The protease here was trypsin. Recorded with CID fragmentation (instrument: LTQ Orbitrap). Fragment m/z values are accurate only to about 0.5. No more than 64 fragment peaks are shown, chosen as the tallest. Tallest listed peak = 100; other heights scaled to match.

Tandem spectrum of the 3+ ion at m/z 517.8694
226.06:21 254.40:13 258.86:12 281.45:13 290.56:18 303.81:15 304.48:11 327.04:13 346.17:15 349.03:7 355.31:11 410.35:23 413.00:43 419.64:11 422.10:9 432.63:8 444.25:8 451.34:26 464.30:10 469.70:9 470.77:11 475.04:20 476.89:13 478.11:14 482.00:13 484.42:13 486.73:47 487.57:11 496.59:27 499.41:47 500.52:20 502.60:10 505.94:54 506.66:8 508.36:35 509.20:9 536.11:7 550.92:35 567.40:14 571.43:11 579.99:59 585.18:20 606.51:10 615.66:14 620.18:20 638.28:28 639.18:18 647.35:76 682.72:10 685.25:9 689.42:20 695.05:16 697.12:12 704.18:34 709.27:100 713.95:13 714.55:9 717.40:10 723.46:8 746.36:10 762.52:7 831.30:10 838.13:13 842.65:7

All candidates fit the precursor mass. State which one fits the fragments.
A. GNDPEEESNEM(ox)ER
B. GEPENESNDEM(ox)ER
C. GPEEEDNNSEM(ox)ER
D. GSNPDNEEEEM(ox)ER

Candidate D: GSNPDNEEEEM(ox)ER.

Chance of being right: 99%
Identified fragments: 419.64 is y6^2, 422.10 is b8^2, 451.34 is y3, 484.42 is y7^2, 486.73 is b9^2, 550.92 is b10^2, 579.99 is y4, 585.18 is b6, 647.35 is y10^2, 689.42 is b12^2, 704.18 is y11^2, 709.27 is y5